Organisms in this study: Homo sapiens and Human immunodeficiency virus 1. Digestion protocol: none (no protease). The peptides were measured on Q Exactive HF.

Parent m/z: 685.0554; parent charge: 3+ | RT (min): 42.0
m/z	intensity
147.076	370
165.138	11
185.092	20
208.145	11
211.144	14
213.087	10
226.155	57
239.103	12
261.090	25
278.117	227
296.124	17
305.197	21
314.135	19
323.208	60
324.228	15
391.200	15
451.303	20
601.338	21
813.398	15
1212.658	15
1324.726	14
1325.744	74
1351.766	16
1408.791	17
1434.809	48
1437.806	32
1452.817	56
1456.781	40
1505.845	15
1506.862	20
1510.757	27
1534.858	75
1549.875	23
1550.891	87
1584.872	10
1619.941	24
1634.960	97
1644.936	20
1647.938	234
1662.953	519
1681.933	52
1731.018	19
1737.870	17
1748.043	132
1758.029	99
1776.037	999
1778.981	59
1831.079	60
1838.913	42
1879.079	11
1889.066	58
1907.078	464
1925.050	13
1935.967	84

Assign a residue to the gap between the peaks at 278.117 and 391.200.
It works out to 113.083, which fits leucine or isoleucine (L/I) (residue mass 113.084).

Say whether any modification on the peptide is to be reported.
Nope.

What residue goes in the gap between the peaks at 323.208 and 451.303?
Between the peaks lies a gap of 128.095, matching lysine (K), for which the residue mass is 128.095.

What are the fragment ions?
147.076 y1
208.145 b2-H2O
211.144 int PL
226.155 b2
261.090 y2-NH3
278.117 y2
305.197 b3-H2O
323.208 b3
324.228 int PLL
391.200 y3
451.303 b4
601.338 y5
1351.766 b12
1434.809 b13-H2O
1452.817 b13
1549.875 b14
1634.960 a15
1644.936 b15-H2O
1662.953 b15
1748.043 a16
1758.029 b16-H2O
1776.037 b16
1879.079 a17
1889.066 b17-H2O
1907.078 b17
1925.050 y17

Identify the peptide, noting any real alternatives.
KPPKPVSKMRMATPLLMQ (99%)

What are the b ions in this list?
b2, b3, b4, b12, b13, b14, b15, b16 and b17.

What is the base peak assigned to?
m/z: 1776.037 | Ion: b16 | Description: the first 16 residues (KPPKPVSKMRMATPLL), charge 1+

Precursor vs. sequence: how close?
m/z calculated: 685.0543. Resulting error: +1.6 ppm.